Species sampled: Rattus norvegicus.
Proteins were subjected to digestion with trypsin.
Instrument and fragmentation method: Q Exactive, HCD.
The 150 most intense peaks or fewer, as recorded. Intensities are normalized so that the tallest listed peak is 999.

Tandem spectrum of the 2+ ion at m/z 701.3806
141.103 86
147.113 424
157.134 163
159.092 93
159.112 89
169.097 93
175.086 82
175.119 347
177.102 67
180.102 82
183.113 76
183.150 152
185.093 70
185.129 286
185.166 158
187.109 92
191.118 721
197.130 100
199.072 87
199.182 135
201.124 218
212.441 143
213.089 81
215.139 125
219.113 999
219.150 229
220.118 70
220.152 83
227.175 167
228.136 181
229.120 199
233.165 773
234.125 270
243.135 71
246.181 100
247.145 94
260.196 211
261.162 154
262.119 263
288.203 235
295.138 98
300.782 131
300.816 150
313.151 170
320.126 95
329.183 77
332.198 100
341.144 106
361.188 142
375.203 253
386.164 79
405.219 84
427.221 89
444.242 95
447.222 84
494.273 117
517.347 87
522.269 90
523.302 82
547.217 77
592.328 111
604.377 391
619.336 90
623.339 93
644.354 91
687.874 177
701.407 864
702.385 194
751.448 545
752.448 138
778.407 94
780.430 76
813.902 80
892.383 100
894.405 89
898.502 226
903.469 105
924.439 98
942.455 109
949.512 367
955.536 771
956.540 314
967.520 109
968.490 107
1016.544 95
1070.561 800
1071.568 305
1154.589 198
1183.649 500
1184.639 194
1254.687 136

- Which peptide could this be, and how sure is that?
  FALDGFFSTIRK
Probability: 99%
Competing matches: n/a

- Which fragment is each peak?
  y1 at 147.113 | a2 at 191.118 | b2 at 219.113 | b2 M+1 at 220.118 | internal DGF at 320.126 | b3 at 332.198 | b4 at 447.222 | y4 at 517.347 | y10²⁺ at 592.328 | y5 at 604.377 | y11-NH3²⁺ at 619.336 | y6 at 751.448 | y6 M+1 at 752.448 | y8 at 955.536 | y8 M+1 at 956.540 | y9 at 1070.561 | y9 M+1 at 1071.568 | y10 at 1183.649 | y11 at 1254.687

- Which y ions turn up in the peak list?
  y1, y4, y5, y6, y8, y9, y10 and y11.

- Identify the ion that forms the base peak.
  It is b2 at m/z 219.113: the first 2 residues (FA), charge 1+.

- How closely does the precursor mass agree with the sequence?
  The m/z calculates to 701.3799, so the error is +1.0 ppm.

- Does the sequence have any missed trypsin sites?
  Cleavage did not occur after R11; the total is 1.